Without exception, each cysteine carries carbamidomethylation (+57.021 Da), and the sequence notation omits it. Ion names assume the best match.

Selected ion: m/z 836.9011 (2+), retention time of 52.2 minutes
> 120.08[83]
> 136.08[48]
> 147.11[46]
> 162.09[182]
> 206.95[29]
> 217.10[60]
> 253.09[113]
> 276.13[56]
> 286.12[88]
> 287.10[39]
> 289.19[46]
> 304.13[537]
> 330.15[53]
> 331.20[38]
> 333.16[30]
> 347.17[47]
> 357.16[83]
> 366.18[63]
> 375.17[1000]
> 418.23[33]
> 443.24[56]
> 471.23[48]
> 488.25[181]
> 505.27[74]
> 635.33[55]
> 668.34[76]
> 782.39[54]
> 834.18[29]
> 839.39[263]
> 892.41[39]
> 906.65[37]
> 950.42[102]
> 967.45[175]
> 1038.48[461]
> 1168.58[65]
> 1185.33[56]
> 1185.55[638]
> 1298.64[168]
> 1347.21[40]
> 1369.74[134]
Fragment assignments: {"375.17": "b3", "1185.55": "y11", "304.13": "b2", "1038.48": "y10", "839.39": "y8", "162.09": "a1", "488.25": "b4", "967.45": "y9", "1298.64": "y12", "950.42": "y9-NH3", "286.12": "b2-H2O", "357.16": "b3-H2O", "120.08": "immonium F", "276.13": "a2", "471.23": "b4-NH3", "136.08": "immonium Y", "347.17": "a3", "147.11": "y1", "289.19": "y3", "287.10": "b2-NH3", "418.23": "y4"}
Best hit: [+42.0106]-FNALFAQGNYSEAAK
Certainty: near certain
Runners-up: none
Mods: acetylation on the N-terminus
Chemical formula: C76H109N19O24
Calculated monoisotopic mass: 1671.7893 Da
Precursor mass error: -1.0 ppm
Matched intensity: 80%
Precursor neutral mass: 1671.788 Da

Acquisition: Sample source (organism): Homo sapiens. Peptides were produced with trypsin as the protease. Fragmentation = HCD.